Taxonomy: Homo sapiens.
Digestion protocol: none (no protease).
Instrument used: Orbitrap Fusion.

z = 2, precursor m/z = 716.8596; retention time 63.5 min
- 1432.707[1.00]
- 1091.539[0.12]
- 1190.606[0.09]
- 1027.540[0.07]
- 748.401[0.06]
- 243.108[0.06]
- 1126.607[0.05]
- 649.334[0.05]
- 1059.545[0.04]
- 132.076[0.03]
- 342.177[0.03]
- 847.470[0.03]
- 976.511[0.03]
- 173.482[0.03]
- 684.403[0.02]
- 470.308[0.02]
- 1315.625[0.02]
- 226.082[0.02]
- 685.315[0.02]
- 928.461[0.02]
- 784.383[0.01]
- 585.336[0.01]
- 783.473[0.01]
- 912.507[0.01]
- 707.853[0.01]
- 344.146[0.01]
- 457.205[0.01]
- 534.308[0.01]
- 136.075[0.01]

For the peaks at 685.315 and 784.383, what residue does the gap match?
The residue matching the gap of 99.068 is valine (V), residue mass 99.068.

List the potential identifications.
NQVDEVVDIM[Oxidation]RV - 0.99

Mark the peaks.
b2-17 226.082 | b2 243.108 | b3 342.177 | internal VDE 344.146 | b4 457.205 | y4-64 470.308 | y4 534.308 | y5-64 585.336 | y5 649.334 | y6-64 684.403 | b6 685.315 | parent-18^2 707.853 | y6 748.401 | y7-64 783.473 | b7 784.383 | y7 847.470 | y8 976.511 | y9-64 1027.540 | y9 1091.539 | y10-64 1126.607 | y10 1190.606 | b11 1315.625 | parent 1432.707